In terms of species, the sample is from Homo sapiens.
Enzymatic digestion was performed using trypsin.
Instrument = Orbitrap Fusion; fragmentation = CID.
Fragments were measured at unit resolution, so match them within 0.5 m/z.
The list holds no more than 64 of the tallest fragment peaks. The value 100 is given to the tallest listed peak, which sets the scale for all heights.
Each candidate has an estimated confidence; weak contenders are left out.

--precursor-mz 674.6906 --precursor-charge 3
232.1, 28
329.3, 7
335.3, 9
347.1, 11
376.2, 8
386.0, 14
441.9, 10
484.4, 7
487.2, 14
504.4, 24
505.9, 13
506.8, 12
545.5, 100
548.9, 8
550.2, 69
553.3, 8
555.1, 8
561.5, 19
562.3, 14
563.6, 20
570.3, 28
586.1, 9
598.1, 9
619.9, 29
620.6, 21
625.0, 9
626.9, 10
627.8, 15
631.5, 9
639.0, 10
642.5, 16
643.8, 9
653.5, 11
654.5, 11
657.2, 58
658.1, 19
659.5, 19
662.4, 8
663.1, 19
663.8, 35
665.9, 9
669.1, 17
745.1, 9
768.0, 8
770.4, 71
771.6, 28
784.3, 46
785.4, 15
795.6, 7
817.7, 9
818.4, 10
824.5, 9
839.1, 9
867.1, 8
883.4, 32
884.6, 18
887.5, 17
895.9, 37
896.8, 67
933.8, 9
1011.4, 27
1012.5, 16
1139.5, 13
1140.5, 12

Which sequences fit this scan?
* [TMT6plex]-AADK[Acetyl]LIQNLDANHDGR 0.99

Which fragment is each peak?
y2 = 232.1, y3 = 347.1, y4 = 484.4, y5 = 598.1, y6++ = 335.3, y7 = 784.3, y10 = 1139.5, y10++ = 570.3, y11++ = 626.9, b3 = 487.2, b4 = 657.2, b5 = 770.4, b5++ = 386.0, b6 = 883.4, b8++ = 563.6, b9++ = 619.9, b14++ = 895.9, y9 or b7 = 1011.4, b4 isotope = 658.1, b5 isotope = 771.6, y7 isotope = 785.4, b6 isotope = 884.6

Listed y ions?
y2, y3, y4, y5, y6, y7, y10 and y11.

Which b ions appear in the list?
b3, b4, b5, b6, b8, b9 and b14.